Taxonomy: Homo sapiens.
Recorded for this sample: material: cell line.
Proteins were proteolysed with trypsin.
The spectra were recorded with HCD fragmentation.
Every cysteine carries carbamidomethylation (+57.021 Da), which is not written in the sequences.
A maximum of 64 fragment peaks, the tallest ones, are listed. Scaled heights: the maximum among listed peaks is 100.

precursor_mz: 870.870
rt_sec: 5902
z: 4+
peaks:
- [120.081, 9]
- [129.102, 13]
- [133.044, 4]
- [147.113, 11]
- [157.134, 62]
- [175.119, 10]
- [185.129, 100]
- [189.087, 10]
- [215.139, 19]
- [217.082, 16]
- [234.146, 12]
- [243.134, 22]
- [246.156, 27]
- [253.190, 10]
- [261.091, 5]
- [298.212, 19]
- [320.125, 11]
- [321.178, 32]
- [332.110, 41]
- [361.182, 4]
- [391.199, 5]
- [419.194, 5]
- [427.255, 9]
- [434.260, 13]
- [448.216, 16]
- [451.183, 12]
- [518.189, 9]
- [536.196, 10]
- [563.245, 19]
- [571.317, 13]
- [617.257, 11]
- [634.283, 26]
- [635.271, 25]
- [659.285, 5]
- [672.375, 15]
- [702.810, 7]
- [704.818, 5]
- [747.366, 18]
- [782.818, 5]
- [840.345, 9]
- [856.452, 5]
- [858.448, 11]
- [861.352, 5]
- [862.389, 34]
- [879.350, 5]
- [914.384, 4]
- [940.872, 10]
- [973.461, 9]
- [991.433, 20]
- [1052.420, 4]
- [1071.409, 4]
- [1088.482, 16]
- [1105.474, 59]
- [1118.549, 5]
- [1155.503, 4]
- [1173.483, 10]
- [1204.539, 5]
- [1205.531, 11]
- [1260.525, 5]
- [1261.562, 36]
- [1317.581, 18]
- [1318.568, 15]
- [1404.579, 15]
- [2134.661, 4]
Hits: {"IALESEGRPEEQMESDNCSGGDDDWTHLSSK via the M+1 peak": "45%", "IALESEGRPEEQMESDN(deam)CSGGDDDWTHLSSK": "30%", "IALESEGRPEEQ(deam)MESDNCSGGDDDWTHLSSK": "15%"}
Protein: Sequestosome-1 (SQSTM1, Q13501)
Neutral mass: 3479.451 Da (M+1 peak)
Explained peaks (top candidate): y1-H2O = 129.102, imm C(cam) = 133.044, y1 = 147.113, a2 = 157.134, b2 = 185.129, y2 = 234.146, b3 = 298.212, y3 = 321.178, int ESD = 332.110, b4 = 427.255, y4 = 434.260, int EEQM = 518.189, y5 = 571.317, y12 2+ = 659.285, y6 = 672.375, y13 2+ = 702.810, y14 2+ = 782.818, b8 = 856.452, y7 = 858.448, y17 2+ = 940.872, y8 = 973.461, y9 = 1088.482, y11 = 1260.525, y12 = 1317.581, y13 = 1404.579